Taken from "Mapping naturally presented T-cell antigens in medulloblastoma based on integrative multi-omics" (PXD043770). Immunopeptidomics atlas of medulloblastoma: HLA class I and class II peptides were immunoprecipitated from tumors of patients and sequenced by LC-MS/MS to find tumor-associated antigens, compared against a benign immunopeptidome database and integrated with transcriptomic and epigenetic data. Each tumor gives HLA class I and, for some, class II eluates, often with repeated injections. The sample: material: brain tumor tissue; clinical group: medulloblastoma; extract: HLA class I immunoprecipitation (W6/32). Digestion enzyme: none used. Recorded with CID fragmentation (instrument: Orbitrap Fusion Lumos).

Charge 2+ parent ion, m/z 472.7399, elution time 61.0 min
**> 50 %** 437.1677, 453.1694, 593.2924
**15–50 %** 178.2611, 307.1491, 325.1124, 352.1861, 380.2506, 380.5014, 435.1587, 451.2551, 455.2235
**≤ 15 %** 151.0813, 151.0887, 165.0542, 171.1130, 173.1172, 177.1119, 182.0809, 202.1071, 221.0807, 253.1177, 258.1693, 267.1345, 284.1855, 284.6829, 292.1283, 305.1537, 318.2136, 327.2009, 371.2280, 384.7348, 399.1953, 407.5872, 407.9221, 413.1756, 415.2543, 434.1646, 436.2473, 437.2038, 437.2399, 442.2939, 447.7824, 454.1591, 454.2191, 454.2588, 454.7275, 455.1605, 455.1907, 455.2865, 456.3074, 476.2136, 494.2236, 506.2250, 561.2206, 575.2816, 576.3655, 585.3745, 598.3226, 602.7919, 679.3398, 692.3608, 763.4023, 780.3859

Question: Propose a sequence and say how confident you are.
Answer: {"GTSTFVVAY": 0.99}

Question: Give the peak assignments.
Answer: b6 = 593.2924, y3 = 352.1861, y4 = 451.2551, b7 = 692.3608, b5 = 494.2236, y1 = 182.0809, y2 = 253.1177, b6-H2O = 575.2816, b8 = 763.4023, int TSTF = 437.2038, y5 = 598.3226, b5-H2O = 476.2136

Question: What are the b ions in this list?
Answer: b5, b6, b7 and b8.

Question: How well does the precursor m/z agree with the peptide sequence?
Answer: A theoretical m/z of 472.7398 puts the error at +0.2 ppm.

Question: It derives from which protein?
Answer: Protein FAM210B, mitochondrial (FAM210B, Q96KR6), residues 146 to 154.

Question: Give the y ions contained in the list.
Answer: y1, y2, y3, y4 and y5.